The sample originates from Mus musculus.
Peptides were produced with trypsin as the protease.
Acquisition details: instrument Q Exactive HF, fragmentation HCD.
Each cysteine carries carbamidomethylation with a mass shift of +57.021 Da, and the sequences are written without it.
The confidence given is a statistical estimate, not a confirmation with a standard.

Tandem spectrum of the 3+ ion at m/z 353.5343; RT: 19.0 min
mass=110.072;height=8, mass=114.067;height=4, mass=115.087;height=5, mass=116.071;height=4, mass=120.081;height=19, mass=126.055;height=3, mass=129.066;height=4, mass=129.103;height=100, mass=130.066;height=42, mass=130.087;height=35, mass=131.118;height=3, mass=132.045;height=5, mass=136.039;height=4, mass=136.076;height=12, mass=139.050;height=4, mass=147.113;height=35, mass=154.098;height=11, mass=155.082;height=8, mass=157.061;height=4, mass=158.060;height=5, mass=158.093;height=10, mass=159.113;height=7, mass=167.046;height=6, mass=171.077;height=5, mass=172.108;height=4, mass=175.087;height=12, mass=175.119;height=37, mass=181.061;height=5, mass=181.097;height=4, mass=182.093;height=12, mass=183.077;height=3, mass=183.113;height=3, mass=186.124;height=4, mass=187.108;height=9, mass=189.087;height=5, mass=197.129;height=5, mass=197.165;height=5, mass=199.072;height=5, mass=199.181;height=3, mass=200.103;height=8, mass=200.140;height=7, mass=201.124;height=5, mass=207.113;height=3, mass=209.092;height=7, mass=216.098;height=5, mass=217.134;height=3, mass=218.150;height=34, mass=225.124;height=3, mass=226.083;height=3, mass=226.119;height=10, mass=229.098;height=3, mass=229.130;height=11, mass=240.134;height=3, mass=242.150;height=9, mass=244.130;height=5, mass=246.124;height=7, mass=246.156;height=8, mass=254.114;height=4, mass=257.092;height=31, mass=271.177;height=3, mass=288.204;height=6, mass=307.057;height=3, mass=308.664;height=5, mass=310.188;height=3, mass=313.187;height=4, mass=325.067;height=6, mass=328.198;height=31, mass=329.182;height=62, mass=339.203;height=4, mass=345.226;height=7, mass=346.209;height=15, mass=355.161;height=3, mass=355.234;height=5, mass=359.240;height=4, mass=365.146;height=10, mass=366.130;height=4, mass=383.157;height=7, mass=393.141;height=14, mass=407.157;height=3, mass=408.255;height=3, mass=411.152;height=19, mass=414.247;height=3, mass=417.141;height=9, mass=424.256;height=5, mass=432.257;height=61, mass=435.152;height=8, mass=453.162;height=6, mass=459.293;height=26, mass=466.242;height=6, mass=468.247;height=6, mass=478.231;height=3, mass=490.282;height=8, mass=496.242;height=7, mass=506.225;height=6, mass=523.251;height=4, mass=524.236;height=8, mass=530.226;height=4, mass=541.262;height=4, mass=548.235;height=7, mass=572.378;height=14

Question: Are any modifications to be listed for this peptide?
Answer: No, there is none to report.

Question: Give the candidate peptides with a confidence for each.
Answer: NEDKLLQAK
ID confidence: near certain
Competing matches: none

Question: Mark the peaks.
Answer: 129.103 is y1-H2O; 329.182 is y3-NH3; 147.113 is y1; 130.087 is y1-NH3; 218.150 is y2; 328.198 is y3-H2O; 459.293 is y4; 346.209 is y3; 572.378 is y5; 200.140 is y2-H2O; 216.098 is a2; 201.124 is y2-NH3; 355.234 is internal LLQ; 313.187 is internal LQA; 226.083 is b2-H2O; 408.255 is y7^2+

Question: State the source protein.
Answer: 3-ketodihydrosphingosine reductase (Kdsr, Q6GV12), residues 65 to 73.

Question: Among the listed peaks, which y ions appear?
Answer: y1, y2, y3, y4, y5 and y7.

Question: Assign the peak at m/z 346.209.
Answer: The ion y3 accounts for m/z 346.209: the last 3 residues (QAK), charge 1+.